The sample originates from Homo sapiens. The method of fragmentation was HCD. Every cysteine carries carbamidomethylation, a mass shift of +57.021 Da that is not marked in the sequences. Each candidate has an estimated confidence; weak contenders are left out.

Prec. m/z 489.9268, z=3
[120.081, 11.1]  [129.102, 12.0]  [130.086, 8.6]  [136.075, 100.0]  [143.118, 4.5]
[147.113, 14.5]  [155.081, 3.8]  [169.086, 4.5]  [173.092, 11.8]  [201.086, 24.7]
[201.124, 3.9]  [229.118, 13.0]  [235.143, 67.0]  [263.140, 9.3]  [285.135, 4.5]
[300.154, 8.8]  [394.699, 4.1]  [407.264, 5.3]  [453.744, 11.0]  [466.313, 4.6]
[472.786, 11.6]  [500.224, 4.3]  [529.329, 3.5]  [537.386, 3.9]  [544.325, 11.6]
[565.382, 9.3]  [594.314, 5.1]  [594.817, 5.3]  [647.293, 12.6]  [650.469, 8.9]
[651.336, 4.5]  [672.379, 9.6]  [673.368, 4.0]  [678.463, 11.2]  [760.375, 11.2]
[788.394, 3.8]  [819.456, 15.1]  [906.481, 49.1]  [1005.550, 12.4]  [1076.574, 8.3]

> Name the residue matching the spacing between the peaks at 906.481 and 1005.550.
A gap of 99.069 fits valine (V), residue mass 99.068.

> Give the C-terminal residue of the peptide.
K = lysine.

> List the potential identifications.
{"YVEAVSFQHFIK": "99%"}

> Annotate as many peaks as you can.
imm. Y (136.075), a2 (235.143), y7 (906.481), internal EA (201.086), y6 (819.456), y1 (147.113), internal VE (229.118), y8 (1005.550), y1-H2O (129.102), internal EA-CO (173.092), y4 (544.325), imm. F (120.081), y7²⁺ (453.744), y5 (672.379), b2 (263.140), internal VEA (300.154), y1-NH3 (130.086), y9 (1076.574), y3 (407.264), y10-H2O²⁺ 13C (594.817), y10-H2O²⁺ (594.314), internal HF (285.135), internal SFQH (500.224), internal VE-CO (201.124)

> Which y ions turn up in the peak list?
y1, y3, y4, y5, y6, y7, y8 and y9.